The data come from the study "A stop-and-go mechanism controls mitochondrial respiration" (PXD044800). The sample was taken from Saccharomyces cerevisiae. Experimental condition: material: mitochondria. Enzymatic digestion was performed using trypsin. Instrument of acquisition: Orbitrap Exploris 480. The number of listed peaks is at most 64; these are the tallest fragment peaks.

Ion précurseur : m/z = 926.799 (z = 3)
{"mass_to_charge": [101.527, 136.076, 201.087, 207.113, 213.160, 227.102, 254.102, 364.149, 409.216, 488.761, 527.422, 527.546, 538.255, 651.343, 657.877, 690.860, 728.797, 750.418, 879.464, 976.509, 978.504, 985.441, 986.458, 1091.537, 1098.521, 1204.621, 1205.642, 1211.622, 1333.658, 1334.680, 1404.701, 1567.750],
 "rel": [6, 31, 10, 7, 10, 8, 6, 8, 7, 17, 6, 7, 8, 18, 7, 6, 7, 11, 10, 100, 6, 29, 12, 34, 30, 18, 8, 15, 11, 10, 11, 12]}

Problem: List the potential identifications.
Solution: {"IVAEAGEGEEIIYAELDPEVIESFR": 0.99}

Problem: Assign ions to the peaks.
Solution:
- 136.076: imm Y
- 201.087: internal AE
- 213.160: b2+
- 227.102: internal PE
- 364.149: internal YAE
- 409.216: y3+
- 488.761: y8++
- 538.255: y4+
- 651.343: y5+
- 750.418: y6+
- 879.464: y7+
- 976.509: y8+
- 985.441: b10+
- 1091.537: y9+
- 1098.521: b11+
- 1204.621: y10+
- 1211.622: b12+
- 1333.658: y11+
- 1404.701: y12+
- 1567.750: y13+

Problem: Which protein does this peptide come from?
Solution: Omega-amidase NIT3 (NIT3, P49954), residues 247 to 271.

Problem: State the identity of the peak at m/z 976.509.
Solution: That peak, m/z 976.509, is y8+: the last 8 residues (PEVIESFR), charge 1+.